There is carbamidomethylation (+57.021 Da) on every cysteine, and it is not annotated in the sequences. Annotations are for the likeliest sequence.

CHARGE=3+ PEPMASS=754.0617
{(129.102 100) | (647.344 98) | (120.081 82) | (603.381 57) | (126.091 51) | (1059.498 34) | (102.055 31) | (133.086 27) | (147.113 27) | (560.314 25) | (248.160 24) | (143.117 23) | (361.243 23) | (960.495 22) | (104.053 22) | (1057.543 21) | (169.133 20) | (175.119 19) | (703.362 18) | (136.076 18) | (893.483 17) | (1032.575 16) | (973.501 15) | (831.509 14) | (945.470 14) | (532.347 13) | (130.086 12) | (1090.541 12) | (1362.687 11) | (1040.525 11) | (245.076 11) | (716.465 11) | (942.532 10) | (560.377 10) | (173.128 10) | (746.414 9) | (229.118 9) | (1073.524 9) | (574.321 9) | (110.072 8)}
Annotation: 102.055 -> immonium E; 104.053 -> immonium M; 129.102 -> y1-H2O+; 130.086 -> y1-NH3+; 147.113 -> y1+; 248.160 -> y2+; 361.243 -> y3+; 532.347 -> y4+; 603.381 -> y5+; 716.465 -> y6+; 942.532 -> y8-NH3+; 945.470 -> b8+; 1057.543 -> b19++; 1073.524 -> b10+
Call: VKNLTEEMAGLDENIAK(carb)LTK
Estimated confidence: 40%
Competing matches: none found
Precursor neutral mass: 2259.163 Da

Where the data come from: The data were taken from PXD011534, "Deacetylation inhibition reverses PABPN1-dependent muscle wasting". Sample origin: Mus musculus. Experimental condition: genotype: PABPN1 knockdown (shRNA); extract: acetyl-lysine peptide enrichment. Peptides were produced with trypsin as the protease. These spectra were measured on Q Exactive.